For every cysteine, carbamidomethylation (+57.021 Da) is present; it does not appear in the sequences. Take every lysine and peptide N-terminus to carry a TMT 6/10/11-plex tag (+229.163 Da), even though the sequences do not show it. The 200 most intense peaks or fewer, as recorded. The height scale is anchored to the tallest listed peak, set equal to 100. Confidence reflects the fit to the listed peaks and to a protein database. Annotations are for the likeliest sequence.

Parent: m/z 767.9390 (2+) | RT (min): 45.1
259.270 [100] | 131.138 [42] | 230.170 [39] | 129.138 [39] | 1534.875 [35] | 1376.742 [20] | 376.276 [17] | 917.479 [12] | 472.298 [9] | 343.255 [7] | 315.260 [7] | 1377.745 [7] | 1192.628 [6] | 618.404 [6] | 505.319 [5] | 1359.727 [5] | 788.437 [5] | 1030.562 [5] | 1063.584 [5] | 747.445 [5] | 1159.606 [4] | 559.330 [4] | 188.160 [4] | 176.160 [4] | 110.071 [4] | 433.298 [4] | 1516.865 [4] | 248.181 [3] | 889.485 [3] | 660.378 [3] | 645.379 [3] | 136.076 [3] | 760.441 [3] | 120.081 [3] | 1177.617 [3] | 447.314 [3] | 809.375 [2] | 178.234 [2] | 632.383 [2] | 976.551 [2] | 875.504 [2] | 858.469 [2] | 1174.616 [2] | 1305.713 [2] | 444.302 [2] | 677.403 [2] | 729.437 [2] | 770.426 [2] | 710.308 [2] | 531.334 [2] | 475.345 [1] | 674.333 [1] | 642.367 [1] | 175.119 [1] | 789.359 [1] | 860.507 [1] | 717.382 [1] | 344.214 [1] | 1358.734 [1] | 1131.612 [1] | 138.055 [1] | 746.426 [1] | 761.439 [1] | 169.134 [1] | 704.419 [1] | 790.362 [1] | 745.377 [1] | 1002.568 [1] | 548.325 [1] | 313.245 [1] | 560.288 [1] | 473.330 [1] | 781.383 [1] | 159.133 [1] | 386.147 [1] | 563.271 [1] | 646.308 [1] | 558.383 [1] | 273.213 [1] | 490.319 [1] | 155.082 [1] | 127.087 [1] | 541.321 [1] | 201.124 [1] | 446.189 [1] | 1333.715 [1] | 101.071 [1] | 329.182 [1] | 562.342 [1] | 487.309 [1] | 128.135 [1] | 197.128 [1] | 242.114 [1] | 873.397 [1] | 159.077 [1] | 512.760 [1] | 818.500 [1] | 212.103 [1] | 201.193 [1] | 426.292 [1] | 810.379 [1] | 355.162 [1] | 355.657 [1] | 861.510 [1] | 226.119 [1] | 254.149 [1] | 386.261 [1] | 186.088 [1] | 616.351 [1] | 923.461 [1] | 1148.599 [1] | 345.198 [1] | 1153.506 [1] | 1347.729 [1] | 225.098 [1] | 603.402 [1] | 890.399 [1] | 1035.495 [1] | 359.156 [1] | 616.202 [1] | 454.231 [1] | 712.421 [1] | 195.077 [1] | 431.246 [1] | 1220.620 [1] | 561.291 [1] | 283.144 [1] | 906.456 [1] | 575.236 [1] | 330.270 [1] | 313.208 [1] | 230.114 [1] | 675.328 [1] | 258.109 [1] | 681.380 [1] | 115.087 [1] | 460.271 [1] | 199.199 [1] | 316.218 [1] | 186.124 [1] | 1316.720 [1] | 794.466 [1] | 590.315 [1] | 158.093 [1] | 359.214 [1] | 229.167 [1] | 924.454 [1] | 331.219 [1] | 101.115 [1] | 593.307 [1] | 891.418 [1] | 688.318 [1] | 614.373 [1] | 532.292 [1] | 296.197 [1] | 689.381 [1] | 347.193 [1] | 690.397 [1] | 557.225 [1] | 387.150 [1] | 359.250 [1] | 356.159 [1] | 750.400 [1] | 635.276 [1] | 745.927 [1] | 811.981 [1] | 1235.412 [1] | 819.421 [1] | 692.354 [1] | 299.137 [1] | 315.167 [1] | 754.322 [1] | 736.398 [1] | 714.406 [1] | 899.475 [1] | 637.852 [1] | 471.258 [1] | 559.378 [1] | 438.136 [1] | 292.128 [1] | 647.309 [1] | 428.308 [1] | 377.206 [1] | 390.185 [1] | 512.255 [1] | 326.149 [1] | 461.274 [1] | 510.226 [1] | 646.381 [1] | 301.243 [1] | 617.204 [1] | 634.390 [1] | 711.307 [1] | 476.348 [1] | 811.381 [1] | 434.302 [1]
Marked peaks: 376.276 -> y1; 505.319 -> y2; 618.404 -> y3; 747.445 -> y4; 875.504 -> y5; 976.551 -> y6; 1063.584 -> y7; 532.292 -> y7 2+; 1192.628 -> y8; 343.255 -> b1; 472.298 -> b2; 559.330 -> b3; 660.378 -> b4; 788.437 -> b5; 917.479 -> b6; 1030.562 -> b7; 1159.606 -> b8; 359.250 -> y1-NH3; 487.309 -> y2-H2O; 729.437 -> y4-H2O; 1174.616 -> y8-H2O; 541.321 -> b3-H2O; 642.367 -> b4-H2O; 770.426 -> b5-H2O; 899.475 -> b6-H2O; 315.260 -> a1; 444.302 -> a2; 531.334 -> a3; 632.383 -> a4; 760.441 -> a5; 889.485 -> a6; 1002.568 -> a7; 1131.612 -> a8; 1534.875 -> parent; 359.156 -> TQE internal; 446.189 -> ESTQ internal; 101.071 -> Q immonium; 230.170 -> intact tag; 128.135 -> reporter ion; 129.138 -> reporter ion; 131.138 -> reporter ion; 761.439 -> a5 isotope
Best hit: IESTQELEK (0.99)
Modifications: only the fixed ones
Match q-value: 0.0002
Species: Bacillus subtilis
Measured neutral mass: 1533.863 Da

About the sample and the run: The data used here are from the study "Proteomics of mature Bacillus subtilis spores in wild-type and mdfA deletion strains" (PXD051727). The specimen is from Bacillus subtilis PY79. Recorded for this sample: strain: PY79; material: mature spores; extract: high pH reversed-phase peptide fraction; fraction: 2. The sample was digested using trypsin. Spectra were acquired on Orbitrap Fusion.